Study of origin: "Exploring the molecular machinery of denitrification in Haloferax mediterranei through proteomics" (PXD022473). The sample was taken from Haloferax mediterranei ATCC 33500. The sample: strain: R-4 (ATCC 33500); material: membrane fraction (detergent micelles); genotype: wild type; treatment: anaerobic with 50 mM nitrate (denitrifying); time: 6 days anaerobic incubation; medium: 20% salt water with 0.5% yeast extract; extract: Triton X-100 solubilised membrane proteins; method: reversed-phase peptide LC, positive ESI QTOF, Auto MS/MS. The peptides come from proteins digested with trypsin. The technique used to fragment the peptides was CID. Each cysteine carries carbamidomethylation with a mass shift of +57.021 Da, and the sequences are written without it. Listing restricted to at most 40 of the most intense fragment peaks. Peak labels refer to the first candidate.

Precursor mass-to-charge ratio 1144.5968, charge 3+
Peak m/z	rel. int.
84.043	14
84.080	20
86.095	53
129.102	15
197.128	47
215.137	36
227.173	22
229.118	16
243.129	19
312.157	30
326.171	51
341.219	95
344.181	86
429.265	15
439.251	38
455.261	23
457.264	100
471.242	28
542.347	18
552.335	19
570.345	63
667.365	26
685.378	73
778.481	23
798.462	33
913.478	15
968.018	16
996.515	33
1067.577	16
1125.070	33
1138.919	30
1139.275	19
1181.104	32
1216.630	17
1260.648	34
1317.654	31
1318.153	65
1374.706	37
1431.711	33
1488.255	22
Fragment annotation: immonium E-18 = 84.04; immonium K-17 = 84.08; immonium L/I = 86.10; y1-18 = 129.10; b2-18 = 197.13; b2 = 215.14; internal LL = 227.17; internal LD = 229.12; b3-18 = 326.17; y3 = 341.22; b3 = 344.18; b4-18 = 439.25; y4 = 455.26; b4 = 457.26; internal ELLD = 471.24; b5-18 = 552.34; b5 = 570.35; b6-18 = 667.37; b6 = 685.38; y7 = 778.48; b7 = 798.46; b8 = 913.48; precursor-17^3 = 1138.92; y22^2 = 1181.10; y23^2 = 1216.63; y25^2 = 1317.65; y25^2 M+1 = 1318.15; y27^2 = 1431.71; y28^2 = 1488.26
Best hit: LTELLDIDSALDAAGWTGDVLHEFAPLLNPPK
P(correct): 0.90
Could also be: none
Mods: none
Elemental formula: C157H243N37O49
Precursor mass error: +0.7 ppm
Cleavages seen: 12 of 31
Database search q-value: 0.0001
Measured neutral mass: 3430.769 Da
Stretches of unproven order: L1-T2, L11-A25, P26-L28, P30-K32